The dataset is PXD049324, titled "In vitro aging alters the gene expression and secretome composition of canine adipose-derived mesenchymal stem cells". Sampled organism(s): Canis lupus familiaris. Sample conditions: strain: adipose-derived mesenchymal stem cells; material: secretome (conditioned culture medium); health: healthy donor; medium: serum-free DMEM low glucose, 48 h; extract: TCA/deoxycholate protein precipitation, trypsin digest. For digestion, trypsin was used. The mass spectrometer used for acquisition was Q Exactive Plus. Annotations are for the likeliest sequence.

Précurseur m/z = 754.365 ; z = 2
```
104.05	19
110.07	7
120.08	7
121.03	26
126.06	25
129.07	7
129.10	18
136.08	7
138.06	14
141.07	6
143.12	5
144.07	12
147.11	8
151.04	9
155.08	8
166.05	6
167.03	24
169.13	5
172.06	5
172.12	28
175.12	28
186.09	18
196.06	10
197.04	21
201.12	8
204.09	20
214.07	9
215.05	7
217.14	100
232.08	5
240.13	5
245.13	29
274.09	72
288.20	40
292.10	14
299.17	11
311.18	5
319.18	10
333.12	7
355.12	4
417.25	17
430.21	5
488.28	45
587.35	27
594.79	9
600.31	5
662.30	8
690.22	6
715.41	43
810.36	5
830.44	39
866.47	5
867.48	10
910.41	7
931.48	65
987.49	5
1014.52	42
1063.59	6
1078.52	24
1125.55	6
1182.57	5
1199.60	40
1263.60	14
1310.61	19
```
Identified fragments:
175.12,y1
288.20,y2
417.25,y3
488.28,y4
587.35,y5
715.41,y6
830.44,y7
931.48,y8
1078.52,y9
1263.60,y11
245.13,b2
430.21,b4
1014.52,y9-CH4SO
594.79,y10-H2O(2+)
1199.60,y11-CH4SO
217.14,a2
299.17,internal LGQ
333.12,internal GQM[Oxidation]
104.05,imm M
Candidate: MLGQM[Oxidation]TDQVAELR, probability 99%
Formula: C61H106N18O22S2 | Calculated mass: 1506.7170 Da | Share of listed intensity explained: 54% | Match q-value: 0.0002 | Observed mass: 1506.715 Da | Order taken from the database: M1-L2, G3-Q4